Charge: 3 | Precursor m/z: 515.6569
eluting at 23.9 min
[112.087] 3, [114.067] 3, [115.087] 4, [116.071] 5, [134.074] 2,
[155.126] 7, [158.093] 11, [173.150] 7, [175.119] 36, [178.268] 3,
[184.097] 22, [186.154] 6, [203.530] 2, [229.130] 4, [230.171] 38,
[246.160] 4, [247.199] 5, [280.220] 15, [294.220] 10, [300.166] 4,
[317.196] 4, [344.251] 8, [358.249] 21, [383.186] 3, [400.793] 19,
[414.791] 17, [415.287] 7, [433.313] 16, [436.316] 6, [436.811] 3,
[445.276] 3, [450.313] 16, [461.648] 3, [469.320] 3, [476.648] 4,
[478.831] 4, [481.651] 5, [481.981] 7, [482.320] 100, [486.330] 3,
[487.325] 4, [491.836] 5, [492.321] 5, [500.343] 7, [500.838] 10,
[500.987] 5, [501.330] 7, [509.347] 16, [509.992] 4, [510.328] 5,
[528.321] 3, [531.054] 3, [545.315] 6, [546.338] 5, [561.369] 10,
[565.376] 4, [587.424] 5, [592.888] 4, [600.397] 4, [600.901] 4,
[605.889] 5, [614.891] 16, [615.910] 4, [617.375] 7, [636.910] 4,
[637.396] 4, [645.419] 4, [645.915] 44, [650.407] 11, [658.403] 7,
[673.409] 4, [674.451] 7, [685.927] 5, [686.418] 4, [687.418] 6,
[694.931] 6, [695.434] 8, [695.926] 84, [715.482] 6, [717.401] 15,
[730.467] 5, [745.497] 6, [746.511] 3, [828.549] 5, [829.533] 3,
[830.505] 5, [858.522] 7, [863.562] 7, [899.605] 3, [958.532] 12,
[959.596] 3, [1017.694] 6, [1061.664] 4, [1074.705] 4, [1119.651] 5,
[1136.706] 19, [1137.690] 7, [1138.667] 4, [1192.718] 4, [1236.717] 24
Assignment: [+229.1629]-K[+229.1629]QLATK[+100.0160]AAR
ID confidence: probable, 90%
Formula: C62[13C]8H123N17[15N]2O19
Monoisotopic mass: 1543.9452 Da
Precursor error: +2.4 ppm
Share of listed intensity explained: 30%
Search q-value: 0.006
Measured neutral mass: 1543.949 Da
Order taken from the database: none
Ions assigned:
R-NH3 immonium	112.087
y1-NH3	158.093
y1	175.119
y2-NH3	229.130
intact tag	230.171
y2	246.160
b1^2	294.220
y3-NH3	300.166
y3	317.196
b2^2	358.249
b3^2	414.791
b4^2	450.313
b5-H2O^2	491.836
b5-NH3^2	492.321
b5^2	500.838
parent-NH3^3	509.992
parent-NH3^3+i	510.328
y4	545.315
b1	587.424
b6-H2O^2	605.889
b6^2	614.891
b7^2	650.407
b8^2	685.927
b2	715.482
y6	717.401
b4	899.605
y8	958.532

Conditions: The study's record names Homo sapiens and Rattus norvegicus. enzyme=Arg-C. Acquisition details: instrument Orbitrap Fusion Lumos, fragmentation HCD.